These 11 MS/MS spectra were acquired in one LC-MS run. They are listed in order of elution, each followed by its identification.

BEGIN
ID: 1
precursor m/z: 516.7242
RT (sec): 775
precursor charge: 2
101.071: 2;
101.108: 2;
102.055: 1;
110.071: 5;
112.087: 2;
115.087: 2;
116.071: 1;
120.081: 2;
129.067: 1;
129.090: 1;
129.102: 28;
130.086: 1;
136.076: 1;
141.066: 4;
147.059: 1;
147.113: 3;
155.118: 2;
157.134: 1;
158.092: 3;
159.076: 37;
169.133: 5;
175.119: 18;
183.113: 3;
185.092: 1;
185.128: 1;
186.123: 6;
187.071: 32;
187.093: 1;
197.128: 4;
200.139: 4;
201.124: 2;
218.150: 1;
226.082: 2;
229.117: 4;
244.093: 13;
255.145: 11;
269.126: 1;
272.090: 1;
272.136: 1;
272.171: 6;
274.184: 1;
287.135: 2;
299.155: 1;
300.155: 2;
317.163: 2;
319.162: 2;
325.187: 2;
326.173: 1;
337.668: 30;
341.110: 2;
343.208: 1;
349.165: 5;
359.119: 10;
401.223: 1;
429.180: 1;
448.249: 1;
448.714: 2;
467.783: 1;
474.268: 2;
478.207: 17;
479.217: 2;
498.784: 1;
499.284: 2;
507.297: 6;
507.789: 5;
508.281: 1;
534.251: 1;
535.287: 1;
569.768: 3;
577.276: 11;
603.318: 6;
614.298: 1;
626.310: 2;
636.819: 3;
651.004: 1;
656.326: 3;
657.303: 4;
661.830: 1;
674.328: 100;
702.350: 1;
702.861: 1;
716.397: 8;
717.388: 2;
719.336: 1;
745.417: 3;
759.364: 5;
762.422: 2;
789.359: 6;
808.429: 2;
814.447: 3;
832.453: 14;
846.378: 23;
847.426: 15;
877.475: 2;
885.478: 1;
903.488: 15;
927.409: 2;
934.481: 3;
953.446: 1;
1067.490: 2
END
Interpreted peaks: int. AG-CO (101.071) | imm. E (102.055) | imm. R-NH3 (112.087) | int. AG (129.067) | y1-NH3 (158.092) | a2 (159.076) | int. PV-CO (169.133) | y1 (175.119) | b2 (187.071) | int. PV (197.128) | b3-H2O (226.082) | b3 (244.093) | int. PVE (326.173) | y6 2+ (337.668) | b4-H2O (341.110) | y3 (349.165) | b4 (359.119) | int. PVEC (429.180) | y4 (478.207) | y5 (577.276) | y6-NH3 (657.303) | y6 (674.328) | y7 (789.359) | y8 (846.378)
Call: DAGDPVECAR
Confidence: 0.99
Alternatives: nothing close
Bond coverage: 7 of 9 | Organism: Akkermansia muciniphila
Likely also present: LDALANGHGTEEAPR (3+), giving b2 (229.117) | y2 (272.171) | b3 (300.155) | y3 (343.208) | y7 (759.364) | y9 (953.446) | y10 (1067.490)

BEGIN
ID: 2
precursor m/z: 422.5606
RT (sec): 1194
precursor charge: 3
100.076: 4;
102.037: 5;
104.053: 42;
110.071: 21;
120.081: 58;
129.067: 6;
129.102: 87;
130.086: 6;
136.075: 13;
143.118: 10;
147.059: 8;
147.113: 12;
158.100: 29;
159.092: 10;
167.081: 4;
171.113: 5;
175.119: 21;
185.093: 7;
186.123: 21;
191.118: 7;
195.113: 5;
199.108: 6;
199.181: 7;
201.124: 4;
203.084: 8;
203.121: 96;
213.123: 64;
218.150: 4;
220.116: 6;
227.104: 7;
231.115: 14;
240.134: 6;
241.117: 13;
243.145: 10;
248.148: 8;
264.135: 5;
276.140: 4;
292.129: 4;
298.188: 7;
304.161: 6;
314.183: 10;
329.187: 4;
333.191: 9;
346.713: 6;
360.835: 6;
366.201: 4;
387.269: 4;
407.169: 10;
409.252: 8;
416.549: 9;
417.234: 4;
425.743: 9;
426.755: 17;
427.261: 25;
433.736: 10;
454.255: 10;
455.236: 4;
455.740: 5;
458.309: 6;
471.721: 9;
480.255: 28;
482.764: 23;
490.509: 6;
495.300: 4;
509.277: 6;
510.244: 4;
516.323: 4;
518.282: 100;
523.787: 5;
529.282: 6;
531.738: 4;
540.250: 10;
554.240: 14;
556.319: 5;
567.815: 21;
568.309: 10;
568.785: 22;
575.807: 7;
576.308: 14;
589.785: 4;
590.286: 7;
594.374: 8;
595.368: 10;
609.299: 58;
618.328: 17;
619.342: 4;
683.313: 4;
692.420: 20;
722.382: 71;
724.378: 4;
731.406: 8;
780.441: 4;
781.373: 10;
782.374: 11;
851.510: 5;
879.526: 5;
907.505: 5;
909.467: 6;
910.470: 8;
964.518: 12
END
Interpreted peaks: imm. M (104.053) | imm. F (120.081) | int. AG (129.067) | int. VA-CO (143.118) | int. VA (171.113) | y1 (175.119) | int. GK (186.123) | a2 (203.121) | b2 (231.115) | int. GGK (243.145) | b6-NH3 2+ (264.135) | int. AGGK (314.183) | b7 2+ (329.187) | y3 (333.191) | y7-NH3 2+ (417.234) | y7 2+ (425.743) | y8 2+ (454.255) | y4 (480.255) | y9 2+ (482.764) | y10-H2O 2+ (509.277) | y10 2+ (518.282) | y11 2+ (567.815) | y5 (609.299) | y6 (722.382) | y8 (907.505) | y9 (964.518)
Call: MVAGGKLEFTGR
Confidence: 0.99
Alternatives: nothing close
Bond coverage: 10 of 11 | Organism: Akkermansia muciniphila

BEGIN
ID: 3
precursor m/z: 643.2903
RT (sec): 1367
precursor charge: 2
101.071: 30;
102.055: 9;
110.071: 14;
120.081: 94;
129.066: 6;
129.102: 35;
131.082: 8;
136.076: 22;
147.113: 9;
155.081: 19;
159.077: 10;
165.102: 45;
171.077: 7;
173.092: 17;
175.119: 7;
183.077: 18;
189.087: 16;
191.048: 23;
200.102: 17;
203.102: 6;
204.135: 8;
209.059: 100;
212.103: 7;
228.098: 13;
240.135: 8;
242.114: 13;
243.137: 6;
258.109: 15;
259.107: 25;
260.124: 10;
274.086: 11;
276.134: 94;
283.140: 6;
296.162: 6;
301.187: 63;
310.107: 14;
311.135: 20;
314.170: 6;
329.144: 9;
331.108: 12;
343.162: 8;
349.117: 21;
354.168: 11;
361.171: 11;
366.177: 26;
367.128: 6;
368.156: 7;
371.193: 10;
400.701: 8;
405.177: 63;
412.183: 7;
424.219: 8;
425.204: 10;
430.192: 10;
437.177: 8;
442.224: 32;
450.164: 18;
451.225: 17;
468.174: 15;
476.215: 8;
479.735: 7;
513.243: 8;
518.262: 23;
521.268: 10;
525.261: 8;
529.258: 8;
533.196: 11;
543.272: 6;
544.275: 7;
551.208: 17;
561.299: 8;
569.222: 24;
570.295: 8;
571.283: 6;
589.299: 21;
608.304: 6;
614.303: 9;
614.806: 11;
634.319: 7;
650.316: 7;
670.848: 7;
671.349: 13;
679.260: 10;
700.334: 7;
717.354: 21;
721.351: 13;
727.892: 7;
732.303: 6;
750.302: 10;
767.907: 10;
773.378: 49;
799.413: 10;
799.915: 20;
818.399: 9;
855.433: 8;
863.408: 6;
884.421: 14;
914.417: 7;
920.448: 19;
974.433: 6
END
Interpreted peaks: imm. Q (101.071) | imm. E (102.055) | imm. F (120.081) | y2-H2O (191.048) | y2 (209.059) | int. TTG-H2O (242.114) | b2-NH3 (259.107) | int. TTG (260.124) | b2 (276.134) | int. ELA-H2O (296.162) | y3 (310.107) | int. ELA (314.170) | y4-H2O (349.117) | int. TTGT (361.171) | y4 (367.128) | int. QEL (371.193) | b3 (405.177) | y5-H2O (450.164) | y5 (468.174) | b4 (518.262) | y6-H2O (551.208) | a5 (561.299) | y6 (569.222) | b5-H2O (571.283) | b5 (589.299) | b6-NH3 (700.334) | b6 (717.354) | y8-H2O (750.302) | b7 (818.399)
Call: FQELAQTTGTSC
Confidence: 0.99
Alternatives: nothing close
Bond coverage: 9 of 11 | Organism: Akkermansia muciniphila
Likely also present: EAQGSLLTNKYAEGYPGK (3+), giving y1 (147.113) | y2 (204.135) | y3 (301.187) | b3 (329.144) | y5 (521.268) | y6 (650.316) | y7 (721.351)

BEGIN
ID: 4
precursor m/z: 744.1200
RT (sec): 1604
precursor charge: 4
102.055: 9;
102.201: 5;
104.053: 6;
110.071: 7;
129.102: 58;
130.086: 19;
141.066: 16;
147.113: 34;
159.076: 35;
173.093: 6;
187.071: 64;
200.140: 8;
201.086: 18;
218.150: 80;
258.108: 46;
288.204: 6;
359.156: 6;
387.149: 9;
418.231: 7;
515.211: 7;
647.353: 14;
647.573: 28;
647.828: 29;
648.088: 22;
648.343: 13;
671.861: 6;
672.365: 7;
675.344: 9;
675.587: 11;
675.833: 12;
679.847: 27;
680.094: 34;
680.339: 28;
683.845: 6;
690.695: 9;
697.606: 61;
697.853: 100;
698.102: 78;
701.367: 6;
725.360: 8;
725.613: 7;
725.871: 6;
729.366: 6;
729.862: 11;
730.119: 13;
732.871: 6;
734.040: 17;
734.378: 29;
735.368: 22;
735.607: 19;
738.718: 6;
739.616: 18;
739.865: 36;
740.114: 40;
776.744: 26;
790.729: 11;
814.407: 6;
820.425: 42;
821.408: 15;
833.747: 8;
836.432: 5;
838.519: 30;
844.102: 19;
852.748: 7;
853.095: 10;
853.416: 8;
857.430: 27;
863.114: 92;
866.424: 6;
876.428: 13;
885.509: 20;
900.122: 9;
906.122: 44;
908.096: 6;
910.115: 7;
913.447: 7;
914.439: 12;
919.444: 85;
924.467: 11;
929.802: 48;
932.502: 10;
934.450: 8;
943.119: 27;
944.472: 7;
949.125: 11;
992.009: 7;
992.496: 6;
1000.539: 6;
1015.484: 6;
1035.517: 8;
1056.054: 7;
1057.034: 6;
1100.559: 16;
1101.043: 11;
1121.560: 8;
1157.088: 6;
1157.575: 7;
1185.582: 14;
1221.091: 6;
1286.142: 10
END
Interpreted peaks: imm. E (102.055) | imm. M (104.053) | y1-H2O (129.102) | y1-NH3 (130.086) | y1 (147.113) | a2 (159.076) | int. EA-CO (173.093) | b2 (187.071) | y2-H2O (200.140) | int. EA (201.086) | y2 (218.150) | b3 (258.108) | a4 (359.156) | b4 (387.149) | y4 (418.231) | b6 (515.211) | y18 3+ (647.353) | y13 2+ (671.861) | y13 2+ iso1 (672.365) | y25 4+ (679.847) | y25 4+ iso1 (680.094) | y25 4+ iso2 (680.339) | y26 4+ (697.606) | y26 4+ iso1 (697.853) | y26 4+ iso2 (698.102) | y27 4+ (729.862) | y27 4+ iso1 (730.119) | y20 3+ (734.040) | y20 3+ iso1 (734.378) | p-H2O 4+ (739.616) | p-NH3 4+ (739.865) | p-NH3 4+ iso1 (740.114) | y21 3+ (776.744) | b22 3+ (790.729) | y8-NH3 (814.407) | y22 3+ (820.425) | y23 3+ (844.102) | b24 3+ (852.748) | y24 3+ (863.114) | b25 3+ (876.428) | y25 3+ (906.122) | b26 3+ (919.444) | y26 3+ (929.802) | b27 3+ (943.119) | b19 2+ (1015.484) | y20 2+ (1100.559) | b22 2+ (1185.582)
Call: GEAEGAMKMEIARQEVNANLARGEAEAK
Confidence: 0.99
Alternatives: nothing close
Bond coverage: 16 of 27 | Organism: Akkermansia muciniphila

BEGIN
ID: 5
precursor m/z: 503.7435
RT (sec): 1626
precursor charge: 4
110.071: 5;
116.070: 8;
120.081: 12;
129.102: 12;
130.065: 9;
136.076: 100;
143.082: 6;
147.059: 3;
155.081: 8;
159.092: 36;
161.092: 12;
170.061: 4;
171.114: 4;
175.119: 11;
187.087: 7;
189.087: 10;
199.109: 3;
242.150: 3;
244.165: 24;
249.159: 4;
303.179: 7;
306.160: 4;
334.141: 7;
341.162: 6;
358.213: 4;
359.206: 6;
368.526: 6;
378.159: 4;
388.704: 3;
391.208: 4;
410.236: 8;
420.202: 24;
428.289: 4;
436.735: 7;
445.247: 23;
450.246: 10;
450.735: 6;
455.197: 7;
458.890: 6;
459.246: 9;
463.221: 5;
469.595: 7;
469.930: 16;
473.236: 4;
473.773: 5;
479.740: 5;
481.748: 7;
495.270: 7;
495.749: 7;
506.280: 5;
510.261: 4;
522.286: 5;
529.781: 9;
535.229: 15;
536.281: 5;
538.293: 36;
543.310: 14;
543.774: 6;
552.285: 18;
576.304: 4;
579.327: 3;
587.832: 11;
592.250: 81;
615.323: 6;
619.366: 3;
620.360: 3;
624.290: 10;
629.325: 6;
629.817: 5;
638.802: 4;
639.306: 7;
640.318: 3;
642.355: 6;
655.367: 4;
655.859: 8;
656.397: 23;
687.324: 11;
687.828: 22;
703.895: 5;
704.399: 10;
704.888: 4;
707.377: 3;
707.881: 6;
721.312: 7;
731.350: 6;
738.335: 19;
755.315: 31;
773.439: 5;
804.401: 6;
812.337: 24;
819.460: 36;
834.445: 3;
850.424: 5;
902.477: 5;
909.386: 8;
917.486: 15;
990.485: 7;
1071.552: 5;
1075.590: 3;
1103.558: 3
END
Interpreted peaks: imm. F (120.081) | imm. Y (136.076) | int. PG (155.081) | imm. W (159.092) | y1 (175.119) | y2 (306.160) | int. WPG (341.162) | b9 3+ (368.526) | y6 2+ (378.159) | y3 (420.202) | b8-NH3 2+ (450.735) | y8 2+ (455.197) | b8 2+ (459.246) | y4 (535.229) | b9-NH3 2+ (543.774) | b9 2+ (552.285) | y5 (592.250) | b11 2+ (629.325) | y6 (755.315) | b7 (804.401) | y7 (812.337) | y8 (909.386) | b8 (917.486) | b9 (1103.558)
Call: KDKNGNFIWPGYGDNMR
Confidence: 0.99
Alternatives: nothing close
Bond coverage: 10 of 16 | Organism: Akkermansia muciniphila

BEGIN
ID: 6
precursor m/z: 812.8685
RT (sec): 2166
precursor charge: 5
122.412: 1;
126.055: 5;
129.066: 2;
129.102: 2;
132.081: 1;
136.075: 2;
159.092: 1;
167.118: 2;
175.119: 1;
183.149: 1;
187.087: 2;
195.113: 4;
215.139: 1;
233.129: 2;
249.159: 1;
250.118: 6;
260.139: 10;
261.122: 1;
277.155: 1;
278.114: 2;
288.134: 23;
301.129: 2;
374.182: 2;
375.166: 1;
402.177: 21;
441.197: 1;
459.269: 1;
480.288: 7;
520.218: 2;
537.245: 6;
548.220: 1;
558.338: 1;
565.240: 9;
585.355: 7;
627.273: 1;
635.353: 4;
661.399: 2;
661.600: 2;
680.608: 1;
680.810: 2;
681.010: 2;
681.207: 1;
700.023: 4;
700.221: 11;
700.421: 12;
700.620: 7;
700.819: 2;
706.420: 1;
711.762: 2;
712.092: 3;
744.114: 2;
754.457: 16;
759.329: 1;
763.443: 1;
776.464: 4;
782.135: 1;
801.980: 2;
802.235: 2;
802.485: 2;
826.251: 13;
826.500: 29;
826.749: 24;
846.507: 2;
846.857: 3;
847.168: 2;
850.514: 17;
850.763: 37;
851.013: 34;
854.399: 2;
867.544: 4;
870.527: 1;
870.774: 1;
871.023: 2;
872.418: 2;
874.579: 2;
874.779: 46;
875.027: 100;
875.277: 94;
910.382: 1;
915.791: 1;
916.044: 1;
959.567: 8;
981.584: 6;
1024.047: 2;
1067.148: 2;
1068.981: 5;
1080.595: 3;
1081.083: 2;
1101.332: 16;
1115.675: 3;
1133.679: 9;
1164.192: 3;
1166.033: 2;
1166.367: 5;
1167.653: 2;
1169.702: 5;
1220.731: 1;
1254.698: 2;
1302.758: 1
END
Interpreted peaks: imm. Y (136.075) | imm. W (159.092) | y1 (175.119) | a2 (260.139) | b2 (288.134) | a3 (374.182) | b3 (402.177) | y8 2+ (480.288) | a4 (537.245) | b4 (565.240) | y10 2+ (585.355) | y5 (635.353) | y6 (763.443) | y8 (959.567) | y29 3+ (1068.981) | y30 3+ (1101.332) | y31 3+ (1133.679) | y32 3+ (1166.033) | y32 3+ iso1 (1166.367) | y10 (1169.702)
Call: TWNYPPPPVIIRPQPPPPRPVPPSPIPLPVKPSLYR
Confidence: 0.90
Alternatives: nothing close
Bond coverage: 11 of 35 | Organism: Akkermansia muciniphila

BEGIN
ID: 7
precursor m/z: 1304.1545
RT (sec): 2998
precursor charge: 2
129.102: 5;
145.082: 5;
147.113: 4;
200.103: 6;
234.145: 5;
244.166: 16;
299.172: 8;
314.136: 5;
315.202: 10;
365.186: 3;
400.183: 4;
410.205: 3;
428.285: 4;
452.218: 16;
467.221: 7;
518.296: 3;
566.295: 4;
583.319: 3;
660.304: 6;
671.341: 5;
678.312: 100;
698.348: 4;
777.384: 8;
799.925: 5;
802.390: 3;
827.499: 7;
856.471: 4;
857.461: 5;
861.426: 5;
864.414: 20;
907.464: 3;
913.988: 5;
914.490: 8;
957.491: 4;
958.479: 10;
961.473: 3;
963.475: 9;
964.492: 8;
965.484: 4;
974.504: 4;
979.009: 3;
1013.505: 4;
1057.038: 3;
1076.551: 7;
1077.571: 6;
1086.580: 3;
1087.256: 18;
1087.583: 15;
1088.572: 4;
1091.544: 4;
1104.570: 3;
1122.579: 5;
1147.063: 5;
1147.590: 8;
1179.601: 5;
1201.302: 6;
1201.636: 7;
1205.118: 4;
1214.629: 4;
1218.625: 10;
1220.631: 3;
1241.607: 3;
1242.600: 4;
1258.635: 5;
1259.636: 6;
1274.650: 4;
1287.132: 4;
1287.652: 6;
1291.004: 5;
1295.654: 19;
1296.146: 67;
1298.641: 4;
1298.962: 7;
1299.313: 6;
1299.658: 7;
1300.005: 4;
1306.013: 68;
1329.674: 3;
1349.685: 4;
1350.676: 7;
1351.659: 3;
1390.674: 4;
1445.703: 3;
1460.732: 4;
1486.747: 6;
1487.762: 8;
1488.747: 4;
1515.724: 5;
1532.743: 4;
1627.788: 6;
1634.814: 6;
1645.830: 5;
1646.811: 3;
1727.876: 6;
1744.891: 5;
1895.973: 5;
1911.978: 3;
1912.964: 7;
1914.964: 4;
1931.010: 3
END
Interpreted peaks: y1-H2O (129.102) | y1 (147.113) | b2 (200.103) | y2 (234.145) | b3 (299.172) | int. PES (314.136) | y3 (365.186) | int. QGVD (400.183) | b4-NH3 (410.205) | y4 (452.218) | b5-NH3 (467.221) | b6-NH3 (566.295) | b6 (583.319) | y6-H2O (660.304) | y6 (678.312) | b7 (698.348) | y7 (777.384) | y8 (864.414) | b17-NH3 2+ (907.464) | y9 (963.475) | b9 (974.504) | y10 (1076.551) | y11 (1147.590) | y12 (1218.625) | b11-NH3 (1241.607) | b11-NH3 iso1 (1242.600) | b11 (1258.635) | b11 iso1 (1259.636) | p-NH3 2+ (1295.654) | y13 (1349.685) | y14 (1486.747) | y14 iso1 (1487.762) | b15-NH3 (1627.788) | b18-H2O (1911.978) | b18-NH3 (1912.964)
Call: QAVQGVDYIFHMAALVSVPESMSK
Confidence: 0.99
Alternatives: nothing close
Bond coverage: 18 of 23 | Organism: Akkermansia muciniphila
Likely also present: RLQSGEMGVKGALQAAIDESSINSTFDELSDMVIAPK (3+), giving y2 (244.166) | y3 (315.202) | y4 (428.285) | b7 (802.390) | b9 (958.479) | b10 (1086.580) | b12 (1214.629)

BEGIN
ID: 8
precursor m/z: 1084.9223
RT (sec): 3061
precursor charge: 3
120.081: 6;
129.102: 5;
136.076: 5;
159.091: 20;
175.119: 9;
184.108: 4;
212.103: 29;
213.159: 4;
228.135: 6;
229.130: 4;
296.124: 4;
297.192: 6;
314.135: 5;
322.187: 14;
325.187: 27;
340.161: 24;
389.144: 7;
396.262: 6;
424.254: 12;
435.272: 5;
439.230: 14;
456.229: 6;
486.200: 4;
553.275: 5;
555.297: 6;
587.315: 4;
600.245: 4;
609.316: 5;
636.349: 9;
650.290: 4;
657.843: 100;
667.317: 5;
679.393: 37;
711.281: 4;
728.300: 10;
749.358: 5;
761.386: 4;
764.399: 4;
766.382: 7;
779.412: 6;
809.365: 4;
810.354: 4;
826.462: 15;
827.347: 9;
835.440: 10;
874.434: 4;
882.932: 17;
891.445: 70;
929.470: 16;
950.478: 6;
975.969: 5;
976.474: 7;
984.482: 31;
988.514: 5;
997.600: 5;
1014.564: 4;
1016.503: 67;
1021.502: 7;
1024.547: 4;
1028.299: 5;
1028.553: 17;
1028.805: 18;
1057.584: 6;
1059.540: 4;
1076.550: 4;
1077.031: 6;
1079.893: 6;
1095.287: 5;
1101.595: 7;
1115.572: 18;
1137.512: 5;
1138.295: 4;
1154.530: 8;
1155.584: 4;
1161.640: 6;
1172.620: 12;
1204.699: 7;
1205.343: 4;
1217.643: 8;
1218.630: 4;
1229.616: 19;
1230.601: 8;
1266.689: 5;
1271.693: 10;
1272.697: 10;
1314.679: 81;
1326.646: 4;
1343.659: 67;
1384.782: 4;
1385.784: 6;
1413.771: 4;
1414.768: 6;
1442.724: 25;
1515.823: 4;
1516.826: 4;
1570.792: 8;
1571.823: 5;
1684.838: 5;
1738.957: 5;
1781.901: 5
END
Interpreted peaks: imm. F (120.081) | imm. Y (136.076) | y1 (175.119) | b2 (213.159) | int. GAV (228.135) | int. PNL (325.187) | int. PNLV (424.254) | int. IMPN (456.229) | y12 2+ (609.316) | y5 (636.349) | y13 2+ (657.843) | y7 (764.399) | b9 (826.462) | y8 (835.440) | y9 (950.478) | y10 (1021.502) | b12 (1101.595) | b13 (1172.620) | y12 (1217.643) | b14 (1271.693) | b14 iso1 (1272.697) | y13 (1314.679) | b15 (1384.782) | b15 iso1 (1385.784) | y14 (1413.771) | y14 iso1 (1414.768) | b16 (1515.823) | b16 iso1 (1516.826)
Call: LVAPLSSASFAGAVIMPNLVPPVADAGAVQAYR
Confidence: 0.99
Alternatives: nothing close
Bond coverage: 16 of 32 | Organism: Akkermansia muciniphila
Likely also present: SDWPNQVNNVSCFPFIFR (2+), giving y2 (322.187) | b3 (389.144) | y3 (435.272) | b4 (486.200) | y5 (679.393) | b6 (728.300) | y7 (929.470) | y8 (1016.503) | y9 (1115.572) | y10 (1229.616) | y11 (1343.659) | y12 (1442.724) | y13 (1570.792)

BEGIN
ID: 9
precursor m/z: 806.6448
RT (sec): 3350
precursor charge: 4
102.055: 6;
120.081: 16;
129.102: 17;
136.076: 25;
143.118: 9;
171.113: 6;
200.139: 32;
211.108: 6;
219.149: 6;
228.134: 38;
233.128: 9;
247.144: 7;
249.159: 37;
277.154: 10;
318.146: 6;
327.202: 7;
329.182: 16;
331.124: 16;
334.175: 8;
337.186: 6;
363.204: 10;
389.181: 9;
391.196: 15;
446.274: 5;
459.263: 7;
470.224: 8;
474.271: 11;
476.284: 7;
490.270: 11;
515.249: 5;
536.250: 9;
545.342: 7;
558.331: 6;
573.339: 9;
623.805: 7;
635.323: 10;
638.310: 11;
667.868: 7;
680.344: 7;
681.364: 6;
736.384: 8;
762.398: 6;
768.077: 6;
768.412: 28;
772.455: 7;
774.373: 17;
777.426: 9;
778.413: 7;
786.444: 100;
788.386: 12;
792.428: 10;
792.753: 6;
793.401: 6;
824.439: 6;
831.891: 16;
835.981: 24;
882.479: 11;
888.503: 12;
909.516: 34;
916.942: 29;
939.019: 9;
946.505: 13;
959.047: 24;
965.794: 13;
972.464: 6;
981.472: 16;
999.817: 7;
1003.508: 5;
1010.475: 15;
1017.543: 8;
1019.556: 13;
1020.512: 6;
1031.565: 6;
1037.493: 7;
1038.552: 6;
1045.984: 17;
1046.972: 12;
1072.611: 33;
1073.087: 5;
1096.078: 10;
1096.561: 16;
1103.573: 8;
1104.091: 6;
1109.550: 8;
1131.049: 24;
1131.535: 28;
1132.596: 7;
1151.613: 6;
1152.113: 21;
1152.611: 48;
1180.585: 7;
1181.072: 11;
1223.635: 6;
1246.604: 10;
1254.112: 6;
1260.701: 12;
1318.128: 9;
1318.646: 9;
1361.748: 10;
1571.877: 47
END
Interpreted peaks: imm. E (102.055) | imm. F (120.081) | y1-H2O (129.102) | imm. Y (136.076) | a2 (200.139) | b2-NH3 (211.108) | b2 (228.134) | int. PYG (318.146) | b3 (329.182) | int. PYGA (389.181) | int. PYGAF (536.250) | y10 2+ (623.805) | int. PYGAFV (635.323) | y11 2+ (680.344) | y13 2+ (774.373) | y14 2+ (831.891) | y16 2+ (916.942) | y26 3+ (965.794) | y17-H2O 2+ (972.464) | y17 2+ (981.472) | b10-NH3 (1003.508) | y8 (1010.475) | b10 (1020.512) | y18 2+ (1045.984) | y9 (1109.550) | y20 2+ (1131.049) | y21 2+ (1180.585) | y10 (1246.604) | y22 2+ (1254.112) | y24 2+ (1318.128)
Call: NLTPYGAFVGLEEGIDGMIHVSDMSWTRK
Confidence: 0.99
Alternatives: nothing close
Bond coverage: 16 of 28 | Organism: Akkermansia muciniphila
Likely also present: IYGGLVFVPLTGALMGEINKLSK (3+), giving b2 (277.154) | b3 (334.175) | b4 (391.196) | y9 (1019.556) | y12 (1260.701) | y13 (1361.748) | y15 (1571.877)

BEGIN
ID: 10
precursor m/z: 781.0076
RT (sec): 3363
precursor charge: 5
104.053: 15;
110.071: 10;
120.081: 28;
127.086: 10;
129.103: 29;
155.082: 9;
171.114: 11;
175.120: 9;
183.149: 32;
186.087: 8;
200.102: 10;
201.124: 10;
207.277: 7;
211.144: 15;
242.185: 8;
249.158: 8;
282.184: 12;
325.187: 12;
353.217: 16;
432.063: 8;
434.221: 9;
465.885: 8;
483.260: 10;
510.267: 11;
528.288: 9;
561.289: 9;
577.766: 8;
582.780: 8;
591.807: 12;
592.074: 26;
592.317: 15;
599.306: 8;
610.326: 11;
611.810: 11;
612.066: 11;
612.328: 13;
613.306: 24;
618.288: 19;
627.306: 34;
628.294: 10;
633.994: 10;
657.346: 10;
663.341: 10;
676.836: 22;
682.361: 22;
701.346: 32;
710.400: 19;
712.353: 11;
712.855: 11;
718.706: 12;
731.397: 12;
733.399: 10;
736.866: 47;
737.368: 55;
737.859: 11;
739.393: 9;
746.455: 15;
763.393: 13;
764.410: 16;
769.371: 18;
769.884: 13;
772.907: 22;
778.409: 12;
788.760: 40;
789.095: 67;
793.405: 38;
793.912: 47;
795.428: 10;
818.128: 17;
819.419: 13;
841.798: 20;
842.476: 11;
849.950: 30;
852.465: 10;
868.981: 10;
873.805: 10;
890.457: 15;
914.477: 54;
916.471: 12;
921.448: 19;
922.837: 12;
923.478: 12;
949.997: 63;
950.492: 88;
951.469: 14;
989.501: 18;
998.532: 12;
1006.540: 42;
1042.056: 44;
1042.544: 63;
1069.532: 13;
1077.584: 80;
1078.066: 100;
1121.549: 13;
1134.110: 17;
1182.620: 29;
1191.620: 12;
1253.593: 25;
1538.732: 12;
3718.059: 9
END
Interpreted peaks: imm. H (110.071) | imm. F (120.081) | a2 (127.086) | b2 (155.082) | y1 (175.120) | int. GGA (186.087) | int. PIA (282.184) | int. NPI (325.187) | int. PIAA (353.217) | b13-H2O 2+ (582.780) | b14-H2O 2+ (618.288) | b14 2+ (627.306) | b15 2+ (676.836) | y12 2+ (701.346) | b16 2+ (712.353) | b16 2+ iso1 (712.855) | y20 3+ (718.706) | y13 2+ (736.866) | y13 2+ iso1 (737.368) | b17 2+ (769.371) | y22 3+ (788.760) | y22 3+ iso1 (789.095) | y14 2+ (793.405) | y14 2+ iso1 (793.912) | y15 2+ (849.950) | y16 2+ (914.477) | b10 (921.448) | y17 2+ (949.997) | y17 2+ iso1 (950.492) | y18 2+ (1006.540) | y19 2+ (1042.056) | y20 2+ (1077.584) | y21 2+ (1134.110) | y22 2+ (1182.620) | b14 (1253.593)
Call: GPSADLHSGVFGGAVANPIAALAEIIASFHDEEGRVAVR
Confidence: 0.90
Alternatives: nothing close
Bond coverage: 17 of 38 | Organism: Akkermansia muciniphila

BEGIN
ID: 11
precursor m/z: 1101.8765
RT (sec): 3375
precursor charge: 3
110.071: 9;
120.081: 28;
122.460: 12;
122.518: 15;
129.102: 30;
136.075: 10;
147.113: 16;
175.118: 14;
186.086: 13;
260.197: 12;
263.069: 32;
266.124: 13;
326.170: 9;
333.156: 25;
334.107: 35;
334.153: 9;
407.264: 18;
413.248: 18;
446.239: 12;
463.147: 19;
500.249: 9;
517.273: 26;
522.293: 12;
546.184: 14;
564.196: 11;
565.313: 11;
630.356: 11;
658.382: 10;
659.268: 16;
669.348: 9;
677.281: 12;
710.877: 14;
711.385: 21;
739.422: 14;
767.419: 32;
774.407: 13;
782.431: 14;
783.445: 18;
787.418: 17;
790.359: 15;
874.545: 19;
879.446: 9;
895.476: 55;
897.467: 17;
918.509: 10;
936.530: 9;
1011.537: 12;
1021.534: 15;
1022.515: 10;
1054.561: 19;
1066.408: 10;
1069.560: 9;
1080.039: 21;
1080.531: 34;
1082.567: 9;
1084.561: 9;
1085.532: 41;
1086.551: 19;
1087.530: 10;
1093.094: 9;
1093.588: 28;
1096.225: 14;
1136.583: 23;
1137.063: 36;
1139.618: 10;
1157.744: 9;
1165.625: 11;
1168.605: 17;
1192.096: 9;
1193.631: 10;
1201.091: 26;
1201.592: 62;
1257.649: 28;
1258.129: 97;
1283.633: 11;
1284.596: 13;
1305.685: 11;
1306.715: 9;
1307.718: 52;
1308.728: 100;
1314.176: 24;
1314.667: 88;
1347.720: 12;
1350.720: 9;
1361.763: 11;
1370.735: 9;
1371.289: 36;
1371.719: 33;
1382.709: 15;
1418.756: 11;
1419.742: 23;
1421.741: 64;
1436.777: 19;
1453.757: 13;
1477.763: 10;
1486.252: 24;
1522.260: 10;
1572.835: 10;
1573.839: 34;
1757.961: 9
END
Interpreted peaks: imm. F (120.081) | y1 (175.118) | b2 (263.069) | b3 (334.107) | b4 (463.147) | b5-H2O (546.184) | b5 (564.196) | y5 (565.313) | b6-H2O (659.268) | b6 (677.281) | y14-H2O 2+ (782.431) | b7 (790.359) | y9 (1021.534) | y20 2+ (1136.583) | y10 (1168.605) | y21-H2O 2+ (1192.096) | y21 2+ (1201.091) | y21 2+ iso1 (1201.592) | y22 2+ (1257.649) | y11 (1283.633) | y23-NH3 2+ (1305.685) | y23 2+ (1314.176) | y24 2+ (1370.735) | y12 (1382.709) | y13 (1453.757)
Call: M(ox)DAETLLLETEESMLKAVDFAKQEFSGVR
Confidence: 0.99
Alternatives: nothing close
Bond coverage: 15 of 28 | Organism: Akkermansia muciniphila

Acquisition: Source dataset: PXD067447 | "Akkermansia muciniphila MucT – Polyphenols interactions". The analysed material came from Akkermansia muciniphila ATCC BAA-835. Experimental condition: strain: MucT (ATCC BAA-835); material: cells; medium: basal medium; treatment: vehicle control; time: 12 h. Peptides were produced with trypsin as the protease. Fragment spectra were generated by HCD and measured on Orbitrap Exploris 480.